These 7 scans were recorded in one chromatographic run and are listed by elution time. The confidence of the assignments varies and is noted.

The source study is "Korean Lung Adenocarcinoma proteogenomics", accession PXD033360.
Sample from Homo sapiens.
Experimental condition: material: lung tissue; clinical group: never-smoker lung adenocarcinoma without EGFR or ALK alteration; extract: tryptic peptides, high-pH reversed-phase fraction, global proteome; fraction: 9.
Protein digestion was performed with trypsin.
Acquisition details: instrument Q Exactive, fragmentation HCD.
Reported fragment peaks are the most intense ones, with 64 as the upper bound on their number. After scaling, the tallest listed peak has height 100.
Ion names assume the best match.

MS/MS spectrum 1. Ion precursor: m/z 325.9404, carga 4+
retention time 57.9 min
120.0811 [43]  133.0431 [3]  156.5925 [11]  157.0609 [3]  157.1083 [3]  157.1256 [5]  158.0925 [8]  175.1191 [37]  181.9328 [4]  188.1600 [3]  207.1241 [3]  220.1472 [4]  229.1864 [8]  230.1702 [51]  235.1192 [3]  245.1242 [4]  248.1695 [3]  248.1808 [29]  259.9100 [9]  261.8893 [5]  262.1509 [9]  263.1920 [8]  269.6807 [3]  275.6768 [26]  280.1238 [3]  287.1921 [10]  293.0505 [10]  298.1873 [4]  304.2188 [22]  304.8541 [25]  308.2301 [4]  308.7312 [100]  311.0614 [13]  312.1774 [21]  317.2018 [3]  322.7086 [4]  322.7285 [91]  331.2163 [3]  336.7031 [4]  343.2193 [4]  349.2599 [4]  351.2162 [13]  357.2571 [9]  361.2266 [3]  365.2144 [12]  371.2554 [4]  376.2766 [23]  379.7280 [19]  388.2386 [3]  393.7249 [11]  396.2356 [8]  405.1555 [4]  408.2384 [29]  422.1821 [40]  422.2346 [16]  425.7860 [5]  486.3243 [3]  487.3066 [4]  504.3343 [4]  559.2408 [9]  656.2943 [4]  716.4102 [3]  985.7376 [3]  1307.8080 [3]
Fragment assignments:
175.1191 y1 +R
262.1509 y2 +S
422.1821 y3 +C(+57.02)
559.2408 y4 +H
280.1238 y4²⁺
656.2943 y5 +P
287.1921 b1 +(+229.16)-G
322.7285 b2²⁺ +K(+229.16)
371.2554 b3²⁺ +P
157.1083 y1-H2O
158.0925 y1-NH3
245.1242 y2-NH3
405.1555 y3-NH3
133.0431 immonium C(cam)
230.1702 tag ion
Candidates:
* (+229.16)-GK(+229.16)PHC(+57.02)SR with an M+1 precursor: 99%
Cleavages seen: 6 of 6 | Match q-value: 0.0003

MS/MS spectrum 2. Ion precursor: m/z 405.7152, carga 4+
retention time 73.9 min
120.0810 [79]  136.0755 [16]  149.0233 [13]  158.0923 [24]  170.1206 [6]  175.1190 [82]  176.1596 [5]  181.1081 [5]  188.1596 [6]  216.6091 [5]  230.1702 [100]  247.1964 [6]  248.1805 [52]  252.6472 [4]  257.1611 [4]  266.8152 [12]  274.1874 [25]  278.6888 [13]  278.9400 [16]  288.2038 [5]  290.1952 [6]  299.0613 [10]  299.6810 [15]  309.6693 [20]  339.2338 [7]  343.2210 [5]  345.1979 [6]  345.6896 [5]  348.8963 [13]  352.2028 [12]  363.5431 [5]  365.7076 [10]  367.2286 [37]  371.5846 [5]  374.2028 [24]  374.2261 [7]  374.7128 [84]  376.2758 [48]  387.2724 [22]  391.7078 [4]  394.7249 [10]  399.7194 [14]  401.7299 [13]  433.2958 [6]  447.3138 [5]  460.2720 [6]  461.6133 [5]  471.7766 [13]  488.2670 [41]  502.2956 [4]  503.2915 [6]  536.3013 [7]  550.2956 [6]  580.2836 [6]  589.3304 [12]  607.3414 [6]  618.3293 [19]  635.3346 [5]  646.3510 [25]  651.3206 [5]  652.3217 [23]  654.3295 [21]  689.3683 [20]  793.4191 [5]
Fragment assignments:
175.1190 y1 +R
274.1874 y2 +V
387.2724 y3 +L
502.2956 y4 +D
589.3304 y5 +S
646.3510 y6 +G
793.4191 y7 +F
367.2286 b1 +(+229.16)-H
252.6472 b2²⁺ +H
618.3293 b3 +N
309.6693 b3²⁺
689.3683 b4 +A
158.0923 y1-NH3
257.1611 y2-NH3
339.2338 a1
120.0810 immonium F
230.1702 tag ion
Candidates:
* (+229.16)-HHNAHFGSDLVR with an M+1 precursor: 99%
Cleavages seen: 11 of 11 | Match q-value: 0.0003

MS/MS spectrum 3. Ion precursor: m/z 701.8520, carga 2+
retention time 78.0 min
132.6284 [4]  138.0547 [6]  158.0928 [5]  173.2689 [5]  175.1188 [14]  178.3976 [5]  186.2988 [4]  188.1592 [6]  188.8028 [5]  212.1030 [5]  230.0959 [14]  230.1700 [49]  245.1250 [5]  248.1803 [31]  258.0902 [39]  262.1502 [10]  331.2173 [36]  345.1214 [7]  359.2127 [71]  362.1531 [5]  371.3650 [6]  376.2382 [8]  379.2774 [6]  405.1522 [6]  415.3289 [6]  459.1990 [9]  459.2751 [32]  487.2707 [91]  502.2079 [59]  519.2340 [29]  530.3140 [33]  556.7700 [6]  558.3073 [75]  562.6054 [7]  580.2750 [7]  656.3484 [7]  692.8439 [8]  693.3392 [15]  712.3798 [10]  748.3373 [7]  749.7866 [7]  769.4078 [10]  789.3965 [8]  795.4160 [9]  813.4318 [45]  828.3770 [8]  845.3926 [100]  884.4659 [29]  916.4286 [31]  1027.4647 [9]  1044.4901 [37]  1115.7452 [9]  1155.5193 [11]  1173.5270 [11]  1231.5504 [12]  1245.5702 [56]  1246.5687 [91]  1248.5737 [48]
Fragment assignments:
175.1188 y1 +R
262.1502 y2 +S
519.2340 y4 +PC(+57.02)
748.3373 y7 +GTA
845.3926 y8 +P
916.4286 y9 +A
1044.4901 y10 +Q
359.2127 b1 +(+229.16)-E
487.2707 b2 +Q
558.3073 b3 +A
712.3798 b5 +PG
813.4318 b6 +T
884.4659 b7 +A
158.0928 y1-NH3
245.1250 y2-NH3
405.1522 y3-NH3
502.2079 y4-NH3
1027.4647 y10-NH3
795.4160 b6-H2O
331.2173 a1
459.2751 a2
530.3140 a3
692.8439 prec-H2O²⁺
693.3392 prec-NH3²⁺
230.0959 PC(+57.02)-CO internal
258.0902 PC(+57.02) internal
345.1214 PC(+57.02)S internal
230.1700 tag ion
Candidates:
* (+229.16)-EQAPGTAPC(+57.02)SR: 99%
Cleavages seen: 9 of 10 | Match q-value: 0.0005

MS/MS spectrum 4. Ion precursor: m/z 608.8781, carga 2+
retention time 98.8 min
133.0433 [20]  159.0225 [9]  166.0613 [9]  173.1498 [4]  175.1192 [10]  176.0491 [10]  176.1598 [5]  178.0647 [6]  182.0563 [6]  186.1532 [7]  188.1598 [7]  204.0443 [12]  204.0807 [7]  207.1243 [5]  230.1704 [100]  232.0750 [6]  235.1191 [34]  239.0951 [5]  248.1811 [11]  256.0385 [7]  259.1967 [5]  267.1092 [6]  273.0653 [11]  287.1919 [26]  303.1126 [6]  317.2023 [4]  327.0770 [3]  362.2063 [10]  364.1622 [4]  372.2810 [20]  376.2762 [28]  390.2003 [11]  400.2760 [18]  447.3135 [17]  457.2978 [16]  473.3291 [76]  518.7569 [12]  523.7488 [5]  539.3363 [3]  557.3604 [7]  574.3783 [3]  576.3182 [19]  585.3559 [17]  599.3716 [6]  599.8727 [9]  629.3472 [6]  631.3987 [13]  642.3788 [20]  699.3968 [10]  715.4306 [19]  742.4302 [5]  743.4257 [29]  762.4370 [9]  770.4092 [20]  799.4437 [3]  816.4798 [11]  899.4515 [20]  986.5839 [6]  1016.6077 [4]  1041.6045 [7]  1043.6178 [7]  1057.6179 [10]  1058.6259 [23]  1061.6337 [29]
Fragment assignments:
376.2762 y1 +K(+229.16)
473.3291 y2 +P
574.3783 y3 +T
631.3987 y4 +G
816.4798 y6 +GQ
287.1919 b1 +(+229.16)-G
400.2760 b2 +L
457.2978 b3 +G
585.3559 b4 +Q
642.3788 b5 +G
743.4257 b6 +T
742.4302 y5-NH3
259.1967 a1
372.2810 a2
557.3604 a4
715.4306 a6
599.3716 prec-H2O²⁺
230.1704 tag ion
599.8727 prec-H2O²⁺ M+1
Candidates:
* (+229.16)-GLGQGTPK(+229.16) with an M+1 precursor: 99%
Cleavages seen: 7 of 7 | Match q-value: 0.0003

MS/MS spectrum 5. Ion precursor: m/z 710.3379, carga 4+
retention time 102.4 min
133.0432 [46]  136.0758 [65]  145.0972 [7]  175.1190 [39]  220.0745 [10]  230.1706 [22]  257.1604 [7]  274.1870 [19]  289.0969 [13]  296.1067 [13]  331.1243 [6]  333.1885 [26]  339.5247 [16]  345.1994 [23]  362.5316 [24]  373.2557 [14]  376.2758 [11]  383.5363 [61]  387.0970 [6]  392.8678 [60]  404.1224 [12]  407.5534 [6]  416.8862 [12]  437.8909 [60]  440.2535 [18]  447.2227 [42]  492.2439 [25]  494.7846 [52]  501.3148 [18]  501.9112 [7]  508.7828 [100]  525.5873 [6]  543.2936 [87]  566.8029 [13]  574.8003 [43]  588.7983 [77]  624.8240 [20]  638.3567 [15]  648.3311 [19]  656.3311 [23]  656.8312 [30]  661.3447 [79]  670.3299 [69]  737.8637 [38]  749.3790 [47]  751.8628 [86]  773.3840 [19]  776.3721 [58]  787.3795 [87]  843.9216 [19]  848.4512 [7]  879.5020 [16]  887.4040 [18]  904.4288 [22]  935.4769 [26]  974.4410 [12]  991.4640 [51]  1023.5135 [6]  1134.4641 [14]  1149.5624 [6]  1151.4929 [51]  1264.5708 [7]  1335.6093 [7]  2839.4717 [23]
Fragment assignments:
175.1190 y1 +R
274.1870 y2 +V
373.2557 y3 +V
501.3148 y4 +Q
661.3447 y5 +C(+57.02)
776.3721 y6 +D
904.4288 y7 +Q
991.4640 y8 +S
1151.4929 y9 +C(+57.02)
1264.5708 y10 +L
1335.6093 y11 +A
638.3567 b3 +(+229.16)-HRD
879.5020 b6 +LAG
440.2535 b6²⁺
508.7828 b7²⁺ +H
339.5247 b7³⁺
588.7983 b8²⁺ +C(+57.02)
392.8678 b8³⁺
670.3299 b9²⁺ +Y
447.2227 b9³⁺
751.8628 b10²⁺ +Y
787.3795 b11²⁺ +A
843.9216 b12²⁺ +L
257.1604 y2-NH3
887.4040 y7-NH3
974.4410 y8-NH3
1134.4641 y9-NH3
289.0969 C(+57.02)Q internal
331.1243 SQD internal
404.1224 QDC(+57.02) internal
133.0432 immonium C(cam)
136.0758 immonium Y
230.1706 tag ion
Candidates:
* (+229.16)-HRDLAGHC(+57.02)YYALC(+57.02)SQDC(+57.02)QVVR with an M+1 precursor: 99%
Cleavages seen: 16 of 20 | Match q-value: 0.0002

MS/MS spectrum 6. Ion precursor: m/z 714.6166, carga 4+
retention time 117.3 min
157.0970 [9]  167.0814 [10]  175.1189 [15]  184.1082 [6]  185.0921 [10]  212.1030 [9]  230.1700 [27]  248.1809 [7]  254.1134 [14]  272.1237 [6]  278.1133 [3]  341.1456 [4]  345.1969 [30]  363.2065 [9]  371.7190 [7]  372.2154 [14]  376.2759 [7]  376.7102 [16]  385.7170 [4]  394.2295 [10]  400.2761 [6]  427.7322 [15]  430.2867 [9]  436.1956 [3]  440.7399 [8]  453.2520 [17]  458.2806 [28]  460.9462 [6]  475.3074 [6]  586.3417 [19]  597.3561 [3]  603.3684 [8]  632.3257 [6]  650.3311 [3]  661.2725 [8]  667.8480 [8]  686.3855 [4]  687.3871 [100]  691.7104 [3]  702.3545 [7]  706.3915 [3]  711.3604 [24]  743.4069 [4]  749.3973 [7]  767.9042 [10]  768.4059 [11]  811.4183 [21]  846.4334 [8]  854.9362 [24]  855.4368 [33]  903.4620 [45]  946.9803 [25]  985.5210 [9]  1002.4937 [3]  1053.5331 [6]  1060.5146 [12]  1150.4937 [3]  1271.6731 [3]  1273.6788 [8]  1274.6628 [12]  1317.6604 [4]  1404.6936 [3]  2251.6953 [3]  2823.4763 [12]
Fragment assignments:
175.1189 y1 +R
436.1956 y3 +TC(+57.02)
650.3311 y5 +TI
749.3973 y6 +V
453.2520 y7²⁺ +R
632.3257 y11²⁺
667.8480 y12²⁺ +A
711.3604 y13²⁺ +S
767.9042 y14²⁺ +L
345.1969 b1 +(+229.16)-D
458.2806 b2 +I
586.3417 b3 +Q
1060.5146 y9-NH3
1317.6604 y12-NH3
1404.6936 y13-NH3
702.3545 y13-H2O²⁺
430.2867 a2
254.1134 SPS-H2O internal
272.1237 SPS internal
230.1700 tag ion
768.4059 y14²⁺ M+1
Candidates:
* (+229.16)-DIQMTQSPSTLSASVGDRVTITC(+57.02)R with an M+3 precursor: 90%
* (+229.16)-DIQMTQ(+0.98)SPSTLSASVGDRVTITC(+57.02)R with an M+2 precursor: 5%
Cleavages seen: 12 of 23 | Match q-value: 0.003

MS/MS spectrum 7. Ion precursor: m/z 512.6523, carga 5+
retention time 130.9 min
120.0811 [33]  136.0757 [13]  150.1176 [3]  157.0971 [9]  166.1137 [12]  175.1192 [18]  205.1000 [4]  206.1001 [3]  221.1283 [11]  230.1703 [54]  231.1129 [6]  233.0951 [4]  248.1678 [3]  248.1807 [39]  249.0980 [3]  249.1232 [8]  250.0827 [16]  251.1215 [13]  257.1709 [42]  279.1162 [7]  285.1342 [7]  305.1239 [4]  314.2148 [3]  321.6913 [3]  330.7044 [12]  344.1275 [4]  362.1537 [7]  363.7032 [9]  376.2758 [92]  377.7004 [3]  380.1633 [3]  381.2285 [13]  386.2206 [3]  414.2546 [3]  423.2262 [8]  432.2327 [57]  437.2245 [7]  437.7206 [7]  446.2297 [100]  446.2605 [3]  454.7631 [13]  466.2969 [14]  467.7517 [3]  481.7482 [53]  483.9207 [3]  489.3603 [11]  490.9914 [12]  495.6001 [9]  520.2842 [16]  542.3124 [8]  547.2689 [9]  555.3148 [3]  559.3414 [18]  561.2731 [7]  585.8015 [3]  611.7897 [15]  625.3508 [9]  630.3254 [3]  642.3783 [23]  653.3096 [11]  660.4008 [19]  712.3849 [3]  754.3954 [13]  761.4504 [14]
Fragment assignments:
376.2758 y1 +K(+229.16)
257.1709 y2²⁺ +H
660.4008 y3 +F
330.7044 y3²⁺
761.4504 y4 +T
381.2285 y4²⁺
454.7631 y5²⁺ +F
520.2842 y6²⁺ +M
585.8015 y7²⁺ +M
414.2546 b2 +(+229.16)-PS
542.3124 b3 +Q
625.3508 b4-CH4SO
754.3954 b5-CH4SO
362.1537 MFT-H2O internal
380.1633 MFT internal
120.0811 immonium F
230.1703 tag ion
Candidates:
* (+229.16)-PSQM(+15.99)EHAMETMMFTFHK(+229.16) with an M+2 precursor: 65%
* (+229.16)-PSQMEHAM(+15.99)ETMMFTFHK(+229.16) with an M+2 precursor: 20%